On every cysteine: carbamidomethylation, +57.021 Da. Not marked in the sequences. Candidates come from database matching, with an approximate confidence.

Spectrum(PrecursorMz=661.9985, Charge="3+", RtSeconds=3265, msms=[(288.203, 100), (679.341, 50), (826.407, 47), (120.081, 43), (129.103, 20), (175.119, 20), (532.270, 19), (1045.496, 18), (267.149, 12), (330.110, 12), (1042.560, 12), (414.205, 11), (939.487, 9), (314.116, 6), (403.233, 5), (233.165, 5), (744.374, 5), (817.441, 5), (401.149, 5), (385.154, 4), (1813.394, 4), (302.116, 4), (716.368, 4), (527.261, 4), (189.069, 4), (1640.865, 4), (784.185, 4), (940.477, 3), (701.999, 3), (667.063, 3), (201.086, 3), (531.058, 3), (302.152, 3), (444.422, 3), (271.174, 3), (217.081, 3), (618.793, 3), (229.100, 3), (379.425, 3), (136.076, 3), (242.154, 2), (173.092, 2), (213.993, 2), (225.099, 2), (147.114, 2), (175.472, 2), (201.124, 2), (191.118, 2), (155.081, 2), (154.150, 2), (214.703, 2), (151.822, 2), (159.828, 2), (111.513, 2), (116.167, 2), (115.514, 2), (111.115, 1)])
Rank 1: MGLKAQDTAELFFEDIR
Confidence: very high, 99%
Modifications: none
Formula: C88H138N22O28S
Calculated mass: 1982.9772 Da
Precursor error: -1.8 ppm
Bonds covered: 10 of 16
Taxon: Homo sapiens
Neutral mass: 1982.974 Da
Assigned peaks: 175.119 y1 | 288.203 y2 | 403.233 y3 | 532.270 y4 | 679.341 y5 | 826.407 y6 | 939.487 y7 | 189.069 b2 | 302.152 b3 | 744.374 b7 | 1045.496 b10 | 271.174 y2-NH3 | 414.205 b8-H2O^2 | 155.081 internal-TA-H2O | 173.092 internal-TA | 201.086 internal-AE | 217.081 internal-DT | 120.081 immonium F

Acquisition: The biological material was derived from Homo sapiens. For digestion, trypsin was used. Fragmentation = HCD.